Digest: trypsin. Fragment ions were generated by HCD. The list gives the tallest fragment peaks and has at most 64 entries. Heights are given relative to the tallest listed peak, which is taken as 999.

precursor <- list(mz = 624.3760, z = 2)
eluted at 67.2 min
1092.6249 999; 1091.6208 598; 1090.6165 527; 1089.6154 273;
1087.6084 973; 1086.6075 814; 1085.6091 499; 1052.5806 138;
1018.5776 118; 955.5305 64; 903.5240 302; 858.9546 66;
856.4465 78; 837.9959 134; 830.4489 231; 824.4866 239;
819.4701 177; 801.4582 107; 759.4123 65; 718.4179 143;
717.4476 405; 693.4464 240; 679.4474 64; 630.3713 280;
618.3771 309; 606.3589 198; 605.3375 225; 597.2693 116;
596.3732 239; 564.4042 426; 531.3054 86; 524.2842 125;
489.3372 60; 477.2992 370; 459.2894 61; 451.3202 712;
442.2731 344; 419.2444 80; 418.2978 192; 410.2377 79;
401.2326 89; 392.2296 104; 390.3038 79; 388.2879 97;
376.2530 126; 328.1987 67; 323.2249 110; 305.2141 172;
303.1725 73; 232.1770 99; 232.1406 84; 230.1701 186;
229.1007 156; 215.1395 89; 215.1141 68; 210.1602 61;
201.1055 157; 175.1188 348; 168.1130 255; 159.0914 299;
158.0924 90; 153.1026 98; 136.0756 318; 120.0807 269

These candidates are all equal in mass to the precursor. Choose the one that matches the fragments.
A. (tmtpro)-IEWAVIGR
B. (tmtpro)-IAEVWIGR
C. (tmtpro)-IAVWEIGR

B, i.e. (tmtpro)-IAEVWIGR.

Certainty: 0.99
Peaks accounted for: 158.0924 is y1-17, 159.0914 is immonium W, 175.1188 is y1, 215.1141 is y2-17, 232.1406 is y2, 305.2141 is cleaved tag, 328.1987 is y3-17, 390.3038 is a1, 418.2978 is b1, 489.3372 is b2, 531.3054 is y4, 618.3771 is b3, 630.3713 is y5, 717.4476 is b4, 759.4123 is y6, 830.4489 is y7, 903.5240 is b5